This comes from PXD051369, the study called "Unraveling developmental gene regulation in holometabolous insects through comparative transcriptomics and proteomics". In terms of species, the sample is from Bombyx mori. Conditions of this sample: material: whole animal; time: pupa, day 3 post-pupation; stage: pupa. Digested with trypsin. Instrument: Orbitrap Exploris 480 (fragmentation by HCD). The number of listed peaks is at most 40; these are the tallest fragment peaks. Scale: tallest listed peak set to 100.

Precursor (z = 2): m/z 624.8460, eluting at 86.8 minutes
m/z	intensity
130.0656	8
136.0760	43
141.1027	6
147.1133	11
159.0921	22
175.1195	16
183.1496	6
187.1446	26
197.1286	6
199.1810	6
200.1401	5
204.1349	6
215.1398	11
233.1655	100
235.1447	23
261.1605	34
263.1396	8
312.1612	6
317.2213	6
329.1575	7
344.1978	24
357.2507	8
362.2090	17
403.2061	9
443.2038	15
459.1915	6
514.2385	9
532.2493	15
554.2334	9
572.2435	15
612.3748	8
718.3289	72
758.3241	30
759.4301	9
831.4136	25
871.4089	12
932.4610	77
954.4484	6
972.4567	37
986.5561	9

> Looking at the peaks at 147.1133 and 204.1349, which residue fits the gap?
The spacing of 57.0216 matches glycine (G), whose residue mass is 57.0215.

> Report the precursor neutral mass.
Applying (m/z − 1.00728) × 2 yields 1247.677 Da.

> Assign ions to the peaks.
  147.1133 y1 +K
  204.1349 y2 +G
  317.2213 y3 +L
  759.4301 y7
  986.5561 y9 +NI
  263.1396 b2 +VY
  235.1447 a2
  136.0760 imm. Y

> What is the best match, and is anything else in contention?
VYNIDVEVLGK, 0.99

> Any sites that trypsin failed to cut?
None were missed.